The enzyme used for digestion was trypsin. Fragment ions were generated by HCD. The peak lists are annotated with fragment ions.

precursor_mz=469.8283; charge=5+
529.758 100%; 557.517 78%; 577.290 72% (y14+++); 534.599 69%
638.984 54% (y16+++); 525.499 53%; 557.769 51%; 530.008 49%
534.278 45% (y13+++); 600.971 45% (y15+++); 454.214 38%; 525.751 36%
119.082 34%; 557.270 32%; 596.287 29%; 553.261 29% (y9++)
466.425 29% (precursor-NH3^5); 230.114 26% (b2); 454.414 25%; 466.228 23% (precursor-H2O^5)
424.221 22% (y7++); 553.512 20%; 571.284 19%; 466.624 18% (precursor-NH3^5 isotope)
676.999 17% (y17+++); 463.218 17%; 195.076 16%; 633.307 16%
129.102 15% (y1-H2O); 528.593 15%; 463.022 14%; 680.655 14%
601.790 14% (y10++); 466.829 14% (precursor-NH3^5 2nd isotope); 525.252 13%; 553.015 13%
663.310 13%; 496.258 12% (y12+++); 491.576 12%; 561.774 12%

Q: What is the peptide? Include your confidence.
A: TQSNNAENKRPEEDRESGRK
Match confidence: secure
Competing matches: none

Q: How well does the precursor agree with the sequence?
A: The theoretical m/z is 469.8296, which gives an error of -2.7 ppm.

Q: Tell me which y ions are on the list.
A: y7, y9, y10, y12, y13, y14, y15, y16 and y17.